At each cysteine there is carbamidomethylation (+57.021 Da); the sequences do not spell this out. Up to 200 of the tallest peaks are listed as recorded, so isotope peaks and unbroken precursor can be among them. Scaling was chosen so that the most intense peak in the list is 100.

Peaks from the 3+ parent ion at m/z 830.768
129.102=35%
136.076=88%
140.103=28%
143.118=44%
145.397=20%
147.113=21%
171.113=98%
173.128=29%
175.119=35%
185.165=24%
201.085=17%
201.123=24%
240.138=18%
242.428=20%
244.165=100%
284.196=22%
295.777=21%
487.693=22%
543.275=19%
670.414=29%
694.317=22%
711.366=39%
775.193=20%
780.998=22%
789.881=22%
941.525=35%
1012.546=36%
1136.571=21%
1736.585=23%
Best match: VALTDAASVASLMM(ox)TAEAAVVDLPK (tentative); alternatively VALTDAASVASLM(ox)MTAEAAVVDLPK (doubtful)
The site of the modification is ambiguous.
From protein: Chaperonin HSP60, mitochondrial (HSP60, Q37683)
Location: 516-540
Organism: Trypanosoma brucei
Fragment matches, assuming the first:
mz,ion
147.11,y1
244.17,y2
670.41,y6
941.53,y9
171.11,b2
284.20,b3
129.10,y1-18
711.37,b8-18
143.12,a2
173.13,internal SL-28
201.09,internal AE
201.12,internal SL

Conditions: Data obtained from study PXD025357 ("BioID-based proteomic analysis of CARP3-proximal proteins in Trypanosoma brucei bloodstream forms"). Organism(s): Trypanosoma brucei. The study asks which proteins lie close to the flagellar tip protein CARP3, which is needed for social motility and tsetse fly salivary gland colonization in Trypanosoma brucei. Cleavage enzyme: trypsin. Analysis was carried out on Q Exactive. The software merged each recognised isotope cluster into one peak at charge 1.